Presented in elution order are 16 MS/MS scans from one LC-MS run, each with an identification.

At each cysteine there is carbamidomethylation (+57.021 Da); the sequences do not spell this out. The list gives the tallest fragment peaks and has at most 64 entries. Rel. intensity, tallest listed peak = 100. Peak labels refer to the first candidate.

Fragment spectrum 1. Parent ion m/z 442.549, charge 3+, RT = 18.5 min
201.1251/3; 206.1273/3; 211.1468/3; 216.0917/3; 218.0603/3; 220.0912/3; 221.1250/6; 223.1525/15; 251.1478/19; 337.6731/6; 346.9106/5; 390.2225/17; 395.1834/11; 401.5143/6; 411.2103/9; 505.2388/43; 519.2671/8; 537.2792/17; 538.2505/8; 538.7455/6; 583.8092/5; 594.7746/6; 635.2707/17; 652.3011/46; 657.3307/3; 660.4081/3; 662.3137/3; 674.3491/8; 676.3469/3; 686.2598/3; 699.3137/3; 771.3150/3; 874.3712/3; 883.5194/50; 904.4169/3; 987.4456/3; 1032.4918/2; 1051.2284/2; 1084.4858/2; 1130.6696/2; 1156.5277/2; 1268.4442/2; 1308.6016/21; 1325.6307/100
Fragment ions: 505.2388 (y4+), 652.3011 (y5+ +F), 395.1834 (y6++ +H), 538.2505 (y9++ +ATN), 251.1478 (b2+ +HL), 537.2792 (b5+ +ATN), 674.3491 (b6+ +H), 337.6731 (b6++), 411.2103 (b7++ +F), 635.2707 (y5-NH3+), 987.4456 (y8-NH3+), 519.2671 (b5-H2O+), 223.1525 (a2+), 1325.6307 (parent+)
Match: HLATNHFDSQR [high]
Elemental formula: C56H84N20O18
Share of listed intensity explained: 64%

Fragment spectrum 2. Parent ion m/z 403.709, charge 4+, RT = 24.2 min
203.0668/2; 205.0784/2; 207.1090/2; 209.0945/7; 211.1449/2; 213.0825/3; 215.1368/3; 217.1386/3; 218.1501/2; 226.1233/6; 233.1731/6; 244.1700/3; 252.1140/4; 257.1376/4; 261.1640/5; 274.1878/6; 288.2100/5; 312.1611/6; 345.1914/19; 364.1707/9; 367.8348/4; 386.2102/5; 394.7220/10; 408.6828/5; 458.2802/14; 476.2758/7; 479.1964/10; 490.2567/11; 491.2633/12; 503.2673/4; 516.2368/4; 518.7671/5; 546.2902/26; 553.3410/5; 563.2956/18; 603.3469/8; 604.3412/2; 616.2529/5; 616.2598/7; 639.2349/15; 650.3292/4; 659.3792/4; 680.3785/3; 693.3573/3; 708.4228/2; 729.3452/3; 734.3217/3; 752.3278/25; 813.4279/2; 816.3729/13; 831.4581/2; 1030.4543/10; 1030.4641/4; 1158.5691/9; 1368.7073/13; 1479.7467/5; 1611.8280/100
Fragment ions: 364.1707 (y3+ +CGK), 479.1964 (y4+ +D), 616.2529 (y5+ +H), 729.3452 (y6+ +I), 816.3729 (y7+ +S), 408.6828 (y7++), 1030.4641 (y9+ +DV), 1158.5691 (y10+ +K), 1368.7073 (y12+ +PL), 1479.7467 (y13-NH3+), 226.1233 (b2-H2O+), 680.3785 (b6-NH3+), 1611.8280 (parent+)
Match: DKPLKDVSIHDCGK [very high]
Elemental formula: C68H114N20O23S
Share of listed intensity explained: 39%
Protein match: Peptidyl-prolyl cis-trans isomerase (ppib, A0A060VUI9)
Position in protein: 191-204

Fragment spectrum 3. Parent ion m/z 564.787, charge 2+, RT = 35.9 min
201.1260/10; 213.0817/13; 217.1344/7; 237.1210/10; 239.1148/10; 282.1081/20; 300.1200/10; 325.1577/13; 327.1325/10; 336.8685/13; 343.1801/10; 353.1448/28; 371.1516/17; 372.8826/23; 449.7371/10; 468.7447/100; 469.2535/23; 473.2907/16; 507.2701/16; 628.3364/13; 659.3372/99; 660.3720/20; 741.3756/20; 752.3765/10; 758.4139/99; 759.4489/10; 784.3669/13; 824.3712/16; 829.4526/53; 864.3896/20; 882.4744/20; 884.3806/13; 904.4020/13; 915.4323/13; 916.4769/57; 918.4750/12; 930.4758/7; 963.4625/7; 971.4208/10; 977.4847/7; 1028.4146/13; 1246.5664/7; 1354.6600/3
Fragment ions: 473.2907 (y4+), 659.3372 (y6+ +GE), 758.4139 (y7+ +V), 829.4526 (y8+ +A), 916.4769 (y9+ +S), 507.2701 (y10++ +P), 300.1200 (b3+ +DPS), 371.1516 (b4+ +A), 741.3756 (y7-NH3+), 449.7371 (y9-H2O++), 282.1081 (b3-H2O+), 353.1448 (b4-H2O+)
Match: DPSAVGELANR [very high]
Elemental formula: C46H77N15O18
Share of listed intensity explained: 49%

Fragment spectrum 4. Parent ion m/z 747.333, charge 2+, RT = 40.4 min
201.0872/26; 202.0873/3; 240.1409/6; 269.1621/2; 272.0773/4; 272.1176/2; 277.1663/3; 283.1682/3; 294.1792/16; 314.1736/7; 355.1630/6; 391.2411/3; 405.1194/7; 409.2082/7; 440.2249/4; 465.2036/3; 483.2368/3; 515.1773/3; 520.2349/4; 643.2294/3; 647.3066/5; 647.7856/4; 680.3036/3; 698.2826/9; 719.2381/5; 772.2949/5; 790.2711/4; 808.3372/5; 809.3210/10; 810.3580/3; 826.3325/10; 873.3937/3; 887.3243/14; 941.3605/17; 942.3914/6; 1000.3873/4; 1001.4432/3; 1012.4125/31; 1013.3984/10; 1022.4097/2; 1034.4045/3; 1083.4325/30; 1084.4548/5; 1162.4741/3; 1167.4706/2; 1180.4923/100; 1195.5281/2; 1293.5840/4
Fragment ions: 294.1792 (y2+ +FK), 409.2082 (y3+ +D), 698.2826 (y5+ +CE), 826.3325 (y6+ +Q), 941.3605 (y7+ +D), 1012.4125 (y8+ +A), 1083.4325 (y9+ +A), 1180.4923 (y10+ +P), 1293.5840 (y11+ +L), 201.0872 (b2+ +AE), 314.1736 (b3+ +L), 520.2349 (y4-H2O+), 808.3372 (y6-H2O+), 809.3210 (y6-NH3+), 1162.4741 (y10-H2O+), 355.1630 (PAAD internal)
Match: AELPAADQCEDFK [very high]
Elemental formula: C63H96N16O24S
Share of listed intensity explained: 69%

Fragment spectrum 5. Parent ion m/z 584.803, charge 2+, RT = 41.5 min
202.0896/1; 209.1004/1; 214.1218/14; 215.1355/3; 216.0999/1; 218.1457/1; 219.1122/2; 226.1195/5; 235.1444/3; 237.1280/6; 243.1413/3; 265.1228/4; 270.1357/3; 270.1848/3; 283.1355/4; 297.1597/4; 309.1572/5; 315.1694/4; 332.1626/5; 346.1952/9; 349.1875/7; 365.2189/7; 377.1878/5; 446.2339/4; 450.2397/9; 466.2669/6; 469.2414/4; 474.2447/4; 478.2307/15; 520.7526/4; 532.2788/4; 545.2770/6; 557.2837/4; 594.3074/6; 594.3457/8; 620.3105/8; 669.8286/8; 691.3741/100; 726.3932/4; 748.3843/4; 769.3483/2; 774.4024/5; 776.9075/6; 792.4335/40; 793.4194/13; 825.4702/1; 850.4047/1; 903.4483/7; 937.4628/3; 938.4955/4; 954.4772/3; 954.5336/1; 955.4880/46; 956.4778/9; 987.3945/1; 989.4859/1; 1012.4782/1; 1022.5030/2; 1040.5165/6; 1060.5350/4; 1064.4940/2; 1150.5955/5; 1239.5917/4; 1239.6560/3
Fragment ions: 218.1457 (y2+ +AK), 365.2189 (y3+ +F), 466.2669 (y4+ +T), 691.3741 (y7+ +PGA), 346.1952 (y7++), 792.4335 (y8+ +T), 955.4880 (y9+ +Y), 214.1218 (b3+ +GGV), 377.1878 (b4+ +Y), 478.2307 (b5+ +T), 1022.5030 (b11+), 774.4024 (y8-H2O+), 937.4628 (y9-H2O+), 469.2414 (y9-H2O++), 349.1875 (a4+), 219.1122 (FA internal), 226.1195 (PGA internal), 545.2770 (PGATFA internal)
Match: GGVYTPGATFAK [very high]
Elemental formula: C54H81N13O16
Share of listed intensity explained: 59%

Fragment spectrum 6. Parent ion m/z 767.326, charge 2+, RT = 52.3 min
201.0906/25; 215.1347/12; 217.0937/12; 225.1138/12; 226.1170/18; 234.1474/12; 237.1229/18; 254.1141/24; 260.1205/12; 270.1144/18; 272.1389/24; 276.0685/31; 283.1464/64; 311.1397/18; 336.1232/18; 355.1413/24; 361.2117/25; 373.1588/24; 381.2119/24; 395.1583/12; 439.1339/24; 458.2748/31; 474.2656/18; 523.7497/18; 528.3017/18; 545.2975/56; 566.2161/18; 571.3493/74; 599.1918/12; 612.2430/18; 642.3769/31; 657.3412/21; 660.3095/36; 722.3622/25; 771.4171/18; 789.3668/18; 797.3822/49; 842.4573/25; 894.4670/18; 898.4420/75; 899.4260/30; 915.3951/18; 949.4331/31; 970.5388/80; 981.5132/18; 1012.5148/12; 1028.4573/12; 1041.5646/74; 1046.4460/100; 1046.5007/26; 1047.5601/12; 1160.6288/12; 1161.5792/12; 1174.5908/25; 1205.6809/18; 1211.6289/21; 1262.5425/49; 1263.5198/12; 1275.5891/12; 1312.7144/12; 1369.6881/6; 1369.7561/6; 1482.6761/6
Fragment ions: 234.1474 (y2+ +SK), 381.2119 (y3+ +F), 789.3668 (y7+), 1046.4460 (y9+ +PC), 1262.5425 (y11+ +TD), 201.0906 (b2+ +[+42.0106]-AS), 1028.4573 (y9-H2O+), 254.1141 (b3-H2O+)
Match: [+42.0106]-ASATDPCSFSSFSK [high]
Elemental formula: C65H96N16O25S
Share of listed intensity explained: 16%

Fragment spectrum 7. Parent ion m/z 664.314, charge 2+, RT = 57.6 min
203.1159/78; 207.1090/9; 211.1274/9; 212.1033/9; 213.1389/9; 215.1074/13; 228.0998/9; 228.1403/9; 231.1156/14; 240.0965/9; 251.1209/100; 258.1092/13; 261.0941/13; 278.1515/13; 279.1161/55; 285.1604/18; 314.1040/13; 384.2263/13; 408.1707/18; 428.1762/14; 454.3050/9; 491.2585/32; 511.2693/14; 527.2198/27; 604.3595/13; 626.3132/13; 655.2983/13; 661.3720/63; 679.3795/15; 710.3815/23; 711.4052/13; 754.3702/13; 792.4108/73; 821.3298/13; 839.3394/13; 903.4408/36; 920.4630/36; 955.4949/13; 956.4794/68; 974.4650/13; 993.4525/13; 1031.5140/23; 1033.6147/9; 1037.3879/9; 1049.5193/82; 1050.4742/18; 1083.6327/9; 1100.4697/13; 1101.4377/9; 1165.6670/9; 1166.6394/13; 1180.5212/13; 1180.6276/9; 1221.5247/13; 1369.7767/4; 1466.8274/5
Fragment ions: 278.1515 (y2+ +MK), 491.2585 (y4+ +NV), 604.3595 (y5+ +I), 661.3720 (y6+ +G), 792.4108 (y7+ +M), 920.4630 (y8+ +Q), 1049.5193 (y9+ +E), 279.1161 (b2+ +FM), 1050.4742 (b9+), 903.4408 (y8-NH3+), 1031.5140 (y9-H2O+), 251.1209 (a2+), 655.2983 (parent-H2O++), 231.1156 (VM internal), 240.0965 (EQ-H2O internal), 258.1092 (EQ internal), 384.2263 (GINV internal)
Match: FMEQMGINVMK [high]
Elemental formula: C57H94N14O16S3
Share of listed intensity explained: 50%
Protein match: Cytosolic fatty-acid binding proteins domain-containing protein (LOC110500773, A0A8C7RQH4)
Position in protein: 18-28

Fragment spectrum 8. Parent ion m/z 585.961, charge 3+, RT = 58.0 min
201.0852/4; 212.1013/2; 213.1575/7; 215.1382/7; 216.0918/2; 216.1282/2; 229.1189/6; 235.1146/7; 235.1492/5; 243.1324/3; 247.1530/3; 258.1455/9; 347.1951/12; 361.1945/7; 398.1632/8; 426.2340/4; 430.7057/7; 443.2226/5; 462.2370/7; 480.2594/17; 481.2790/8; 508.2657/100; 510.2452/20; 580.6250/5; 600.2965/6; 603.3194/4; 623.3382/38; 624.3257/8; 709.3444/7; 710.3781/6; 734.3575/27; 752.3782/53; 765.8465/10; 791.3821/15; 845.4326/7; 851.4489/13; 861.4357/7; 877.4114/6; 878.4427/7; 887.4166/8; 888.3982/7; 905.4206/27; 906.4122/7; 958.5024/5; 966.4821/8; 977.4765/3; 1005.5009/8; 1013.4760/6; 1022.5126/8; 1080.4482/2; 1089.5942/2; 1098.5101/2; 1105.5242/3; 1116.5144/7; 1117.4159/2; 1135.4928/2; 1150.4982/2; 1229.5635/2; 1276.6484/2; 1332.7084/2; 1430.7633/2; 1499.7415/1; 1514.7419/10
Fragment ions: 347.1951 (y3+ +AEK), 623.3382 (y5+ +LY), 752.3782 (y6+ +E), 851.4489 (y7+ +V), 426.2340 (y7++), 1022.5126 (y9+ +GN), 361.1945 (b3+ +RFG), 508.2657 (b4+ +F), 734.3575 (b6+ +PE), 791.3821 (b7+ +G), 905.4206 (b8+ +N), 258.1455 (y2-H2O+), 1005.5009 (y9-NH3+), 887.4166 (b8-H2O+), 888.3982 (b8-NH3+), 1116.5144 (b10-NH3+), 201.0852 (AE internal), 215.1382 (EL-CO internal), 229.1189 (VE internal), 243.1324 (EL internal), 398.1632 (PEGN internal)
Match: RFGFPEGNVELYAEK [very high]
Elemental formula: C81H118N20O24
Share of listed intensity explained: 62%

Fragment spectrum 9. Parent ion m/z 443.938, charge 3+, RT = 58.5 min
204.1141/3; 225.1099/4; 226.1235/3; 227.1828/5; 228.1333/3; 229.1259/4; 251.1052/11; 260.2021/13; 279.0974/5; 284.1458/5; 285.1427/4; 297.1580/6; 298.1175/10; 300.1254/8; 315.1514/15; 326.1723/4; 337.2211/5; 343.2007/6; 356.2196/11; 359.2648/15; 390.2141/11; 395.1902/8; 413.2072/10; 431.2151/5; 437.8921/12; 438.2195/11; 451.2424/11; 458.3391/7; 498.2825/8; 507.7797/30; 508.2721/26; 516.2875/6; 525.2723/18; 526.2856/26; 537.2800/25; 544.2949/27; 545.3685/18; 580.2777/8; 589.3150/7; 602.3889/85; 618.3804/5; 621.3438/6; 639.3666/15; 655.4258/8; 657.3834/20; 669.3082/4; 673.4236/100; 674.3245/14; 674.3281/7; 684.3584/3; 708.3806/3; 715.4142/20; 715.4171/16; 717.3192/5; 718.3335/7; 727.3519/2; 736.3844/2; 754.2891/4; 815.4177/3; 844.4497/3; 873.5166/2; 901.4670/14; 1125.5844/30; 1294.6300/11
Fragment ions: 359.2648 (y3+ +VLK), 458.3391 (y4+ +V), 545.3685 (y5+ +S), 602.3889 (y6+ +G), 673.4236 (y7+ +A), 337.2211 (y7++), 356.2196 (b3+ +LIE), 544.2949 (b5+ +TS), 657.3834 (b6+ +I), 655.4258 (y7-H2O+), 526.2856 (b5-H2O+), 639.3666 (b6-H2O+), 343.2007 (GSVV internal), 431.2151 (IETS internal)
Match: LIETSIAGSVVLK [very high]
Elemental formula: C60H108N14O19
Share of listed intensity explained: 43%

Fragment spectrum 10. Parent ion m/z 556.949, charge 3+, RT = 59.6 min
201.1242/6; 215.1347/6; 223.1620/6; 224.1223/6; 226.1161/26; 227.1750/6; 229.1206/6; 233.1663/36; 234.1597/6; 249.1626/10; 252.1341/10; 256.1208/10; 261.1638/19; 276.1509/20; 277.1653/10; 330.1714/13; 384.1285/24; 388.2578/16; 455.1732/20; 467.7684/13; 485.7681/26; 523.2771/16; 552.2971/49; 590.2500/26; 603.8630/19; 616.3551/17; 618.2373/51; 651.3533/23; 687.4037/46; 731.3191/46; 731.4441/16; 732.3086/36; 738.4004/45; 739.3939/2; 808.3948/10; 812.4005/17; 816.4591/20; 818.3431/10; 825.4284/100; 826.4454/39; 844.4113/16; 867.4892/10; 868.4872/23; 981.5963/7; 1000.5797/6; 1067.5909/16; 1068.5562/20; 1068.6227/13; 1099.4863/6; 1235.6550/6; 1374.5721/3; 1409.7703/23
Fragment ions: 276.1509 (y2+ +EK), 552.2971 (y4+ +YL), 738.4004 (y6+ +SV), 825.4284 (y7+ +S), 384.1285 (b3+ +MDH), 455.1732 (b4+ +A), 618.2373 (b5+ +Y), 731.3191 (b6+ +I), 844.4113 (b7+ +L), 808.3948 (y7-NH3+)
Match: MDHAYILSSVYLEK [very high]
Elemental formula: C76H117N17O23S
Share of listed intensity explained: 37%

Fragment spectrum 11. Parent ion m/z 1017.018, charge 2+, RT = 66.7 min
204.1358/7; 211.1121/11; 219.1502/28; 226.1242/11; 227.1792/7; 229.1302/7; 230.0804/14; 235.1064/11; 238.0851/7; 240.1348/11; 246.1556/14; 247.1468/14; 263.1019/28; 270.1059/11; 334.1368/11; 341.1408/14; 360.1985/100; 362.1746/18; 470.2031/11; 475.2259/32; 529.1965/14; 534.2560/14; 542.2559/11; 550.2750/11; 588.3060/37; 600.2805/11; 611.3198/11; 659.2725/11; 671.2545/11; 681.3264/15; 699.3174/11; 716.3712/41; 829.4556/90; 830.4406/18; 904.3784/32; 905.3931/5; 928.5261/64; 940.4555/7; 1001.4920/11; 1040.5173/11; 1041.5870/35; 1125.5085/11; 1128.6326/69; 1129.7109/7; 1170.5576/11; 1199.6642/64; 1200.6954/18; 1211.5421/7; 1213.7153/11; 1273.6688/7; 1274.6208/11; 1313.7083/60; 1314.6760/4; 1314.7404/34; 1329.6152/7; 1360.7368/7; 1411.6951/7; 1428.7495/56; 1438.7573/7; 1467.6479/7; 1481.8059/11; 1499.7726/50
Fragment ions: 246.1556 (y2+ +AR), 360.1985 (y3+ +N), 475.2259 (y4+ +D), 588.3060 (y5+ +I), 716.3712 (y6+ +Q), 829.4556 (y7+ +L), 928.5261 (y8+ +V), 1041.5870 (y9+ +L), 1128.6326 (y10+ +S), 1199.6642 (y11+ +A), 1313.7083 (y12+ +N), 1428.7495 (y13+ +D), 1499.7726 (y14+ +A), 247.1468 (b2+ +VF), 362.1746 (b3+ +D), 534.2560 (b5+ +AT), 905.3931 (b9+), 1411.6951 (y13-NH3+), 229.1302 (b2-H2O+), 219.1502 (a2+), 235.1064 (FD-CO internal), 263.1019 (FD internal), 334.1368 (FDA internal)
Match: VFDATADNASLVLQIDNAR [very high]
Elemental formula: C87H141N25O31
Share of listed intensity explained: 66%

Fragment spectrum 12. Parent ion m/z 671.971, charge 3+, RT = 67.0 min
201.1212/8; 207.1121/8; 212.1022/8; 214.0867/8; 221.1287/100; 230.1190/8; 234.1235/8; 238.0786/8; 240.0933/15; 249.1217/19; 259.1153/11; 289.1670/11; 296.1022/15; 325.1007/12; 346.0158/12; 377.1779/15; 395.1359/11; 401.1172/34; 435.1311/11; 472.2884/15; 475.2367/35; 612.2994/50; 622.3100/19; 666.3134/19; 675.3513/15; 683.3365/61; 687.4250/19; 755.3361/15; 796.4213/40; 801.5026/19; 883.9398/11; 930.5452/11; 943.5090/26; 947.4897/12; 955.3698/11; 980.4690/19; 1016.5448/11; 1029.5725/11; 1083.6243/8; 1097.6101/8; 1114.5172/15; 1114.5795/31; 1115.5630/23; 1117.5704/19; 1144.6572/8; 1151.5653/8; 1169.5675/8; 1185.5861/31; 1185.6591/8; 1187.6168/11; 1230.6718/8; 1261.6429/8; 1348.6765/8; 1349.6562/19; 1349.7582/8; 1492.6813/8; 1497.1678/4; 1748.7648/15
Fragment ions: 289.1670 (y2+ +NR), 475.2367 (y3+ +W), 612.2994 (y4+ +H), 683.3365 (y5+ +A), 796.4213 (y6+ +L), 1185.5861 (y10+), 1348.6765 (y11+ +Y), 249.1217 (b2+ +TF), 377.1779 (b3+ +Q), 666.3134 (y5-NH3+), 1748.7648 (y14-NH3+), 221.1287 (a2+), 395.1359 (CYA internal)
Match: TFQECYAGNFLAHWNR [very high]
Elemental formula: C91H124N26O25S
Share of listed intensity explained: 42%

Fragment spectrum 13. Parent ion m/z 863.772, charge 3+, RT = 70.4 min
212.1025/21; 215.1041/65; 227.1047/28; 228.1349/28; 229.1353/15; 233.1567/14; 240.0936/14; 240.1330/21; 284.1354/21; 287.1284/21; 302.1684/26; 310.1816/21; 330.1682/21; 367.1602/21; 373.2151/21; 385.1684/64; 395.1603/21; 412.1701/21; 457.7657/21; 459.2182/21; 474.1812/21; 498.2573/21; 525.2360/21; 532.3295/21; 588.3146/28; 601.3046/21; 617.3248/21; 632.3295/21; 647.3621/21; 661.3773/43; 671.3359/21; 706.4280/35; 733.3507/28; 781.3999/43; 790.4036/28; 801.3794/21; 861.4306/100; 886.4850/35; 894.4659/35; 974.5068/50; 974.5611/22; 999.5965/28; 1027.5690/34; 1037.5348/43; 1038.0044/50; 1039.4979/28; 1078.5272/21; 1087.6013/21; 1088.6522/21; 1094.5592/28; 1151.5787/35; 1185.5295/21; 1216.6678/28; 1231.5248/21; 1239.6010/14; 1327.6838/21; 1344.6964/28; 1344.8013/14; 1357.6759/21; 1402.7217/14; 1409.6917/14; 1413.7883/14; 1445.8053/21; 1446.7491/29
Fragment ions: 532.3295 (y4+), 661.3773 (y5+ +E), 790.4036 (y6+ +E), 861.4306 (y7+ +A), 1087.6013 (y9+ +LL), 1216.6678 (y10+ +E), 1344.6964 (y11+ +Q), 894.4659 (y15++), 1037.5348 (y18++ +SAQ), 215.1041 (b2+ +DV), 1327.6838 (y11-NH3+), 385.1684 (b4-H2O+), 498.2573 (b5-H2O+)
Match: DVSTLSAQVQDTQELLAEETRQK [high]
Elemental formula: C107H181N31O43
Share of listed intensity explained: 30%

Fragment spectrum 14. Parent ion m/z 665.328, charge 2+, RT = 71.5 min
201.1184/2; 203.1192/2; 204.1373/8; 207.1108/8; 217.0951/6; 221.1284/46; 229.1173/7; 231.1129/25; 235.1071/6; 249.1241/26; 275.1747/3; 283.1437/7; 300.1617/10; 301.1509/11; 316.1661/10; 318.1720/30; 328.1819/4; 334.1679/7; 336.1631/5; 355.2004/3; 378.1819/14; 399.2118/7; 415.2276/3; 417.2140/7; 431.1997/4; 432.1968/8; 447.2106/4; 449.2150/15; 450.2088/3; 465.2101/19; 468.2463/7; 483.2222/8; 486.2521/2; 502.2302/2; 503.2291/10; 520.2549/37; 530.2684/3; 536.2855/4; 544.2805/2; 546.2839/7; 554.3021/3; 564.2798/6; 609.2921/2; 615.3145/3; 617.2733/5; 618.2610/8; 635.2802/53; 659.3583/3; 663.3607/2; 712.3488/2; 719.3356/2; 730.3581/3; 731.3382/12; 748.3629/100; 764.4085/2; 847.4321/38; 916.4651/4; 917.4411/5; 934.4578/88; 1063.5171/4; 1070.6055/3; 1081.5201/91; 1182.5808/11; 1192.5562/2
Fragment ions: 204.1373 (y2+ +GK), 318.1720 (y3+ +N), 449.2150 (y4+ +M), 520.2549 (y5+ +A), 635.2802 (y6+ +D), 748.3629 (y7+ +L), 847.4321 (y8+ +V), 934.4578 (y9+ +S), 1081.5201 (y10+ +F), 1182.5808 (y11+ +T), 249.1241 (b2+ +FT), 483.2222 (b4+ +FS), 301.1509 (y3-NH3+), 432.1968 (y4-NH3+), 503.2291 (y5-NH3+), 617.2733 (y6-H2O+), 618.2610 (y6-NH3+), 730.3581 (y7-H2O+), 731.3382 (y7-NH3+), 916.4651 (y9-H2O+), 917.4411 (y9-NH3+), 1063.5171 (y10-H2O+), 231.1129 (b2-H2O+), 378.1819 (b3-H2O+), 465.2101 (b4-H2O+), 564.2798 (b5-H2O+), 221.1284 (a2+), 207.1108 (FS-CO internal), 217.0951 (FS-H2O internal), 229.1173 (LD internal), 235.1071 (FS internal)
Match: FTFSVLDAMNGK [very high]
Elemental formula: C60H92N14O18S
Share of listed intensity explained: 84%

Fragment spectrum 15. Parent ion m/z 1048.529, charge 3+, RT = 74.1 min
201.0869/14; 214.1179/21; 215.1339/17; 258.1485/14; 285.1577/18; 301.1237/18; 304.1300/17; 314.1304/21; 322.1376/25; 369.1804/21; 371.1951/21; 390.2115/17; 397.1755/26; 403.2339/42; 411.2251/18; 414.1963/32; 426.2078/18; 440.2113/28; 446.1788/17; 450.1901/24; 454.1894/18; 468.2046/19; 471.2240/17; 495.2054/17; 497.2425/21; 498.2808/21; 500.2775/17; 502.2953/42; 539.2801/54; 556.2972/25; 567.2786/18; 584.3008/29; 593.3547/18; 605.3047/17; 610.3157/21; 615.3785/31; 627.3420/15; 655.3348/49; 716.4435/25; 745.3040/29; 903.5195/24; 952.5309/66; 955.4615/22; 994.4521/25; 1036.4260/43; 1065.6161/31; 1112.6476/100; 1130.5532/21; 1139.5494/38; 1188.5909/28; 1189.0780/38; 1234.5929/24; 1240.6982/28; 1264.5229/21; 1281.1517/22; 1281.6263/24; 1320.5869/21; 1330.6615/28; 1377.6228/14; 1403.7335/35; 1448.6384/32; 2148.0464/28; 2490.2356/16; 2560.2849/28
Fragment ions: 403.2339 (y5+), 502.2953 (y6+ +V), 615.3785 (y7+ +L), 716.4435 (y8+ +T), 1112.6476 (y11+ +PIW), 1240.6982 (y12+ +Q), 2148.0464 (y19+), 1188.5909 (y21++ +VE), 2560.2849 (y23+ +AI), 371.1951 (b4+), 584.3008 (b6+ +NV), 655.3348 (b7+ +A), 258.1485 (y3-NH3+), 1130.5532 (y20-NH3++), 468.2046 (b5-NH3+), 567.2786 (b6-NH3+), 627.3420 (a7+), 414.1963 (AENV internal)
Match: LGAENVAIVEPSEMHYYQPIWTLVGAGAK [high]
Elemental formula: C144H219N35O42S
Share of listed intensity explained: 34%

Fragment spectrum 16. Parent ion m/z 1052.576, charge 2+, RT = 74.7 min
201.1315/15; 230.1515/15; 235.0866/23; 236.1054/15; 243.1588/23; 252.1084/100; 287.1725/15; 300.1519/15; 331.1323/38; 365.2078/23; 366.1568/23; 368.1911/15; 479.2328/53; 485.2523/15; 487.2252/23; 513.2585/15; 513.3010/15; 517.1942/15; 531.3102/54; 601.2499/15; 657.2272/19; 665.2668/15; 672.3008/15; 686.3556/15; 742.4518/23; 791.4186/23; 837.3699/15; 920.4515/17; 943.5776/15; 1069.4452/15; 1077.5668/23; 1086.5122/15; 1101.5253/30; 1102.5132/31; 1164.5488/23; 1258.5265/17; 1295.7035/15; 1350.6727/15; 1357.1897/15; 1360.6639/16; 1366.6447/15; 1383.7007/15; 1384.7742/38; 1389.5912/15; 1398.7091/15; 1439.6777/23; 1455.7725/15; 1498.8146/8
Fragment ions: 1384.7742 (y13+), 252.1084 (b2+ +NH), 366.1568 (b3+ +N), 479.2328 (b4+ +L), 791.4186 (b8+), 235.0866 (b2-NH3+)
Match: NHNLIGAAQLEALIDGVSLR [high]
Elemental formula: C91H154N28O29
Share of listed intensity explained: 25%

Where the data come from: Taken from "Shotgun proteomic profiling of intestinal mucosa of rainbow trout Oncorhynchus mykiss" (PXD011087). In terms of species, the sample is from Oncorhynchus mykiss. Posterior intestinal mucosa scraped, pooled from 3 fish, lysed in urea/thiourea/CHAPS buffer, FASP digestion with trypsin/Lys-C, iRT peptides spiked; microflow C18 LC on TripleTOF 5600+, information-dependent acquisition (Top-40) for library, SWATH for quantification. Digestion of the proteins employed trypsin. The instrument used was TripleTOF 5600.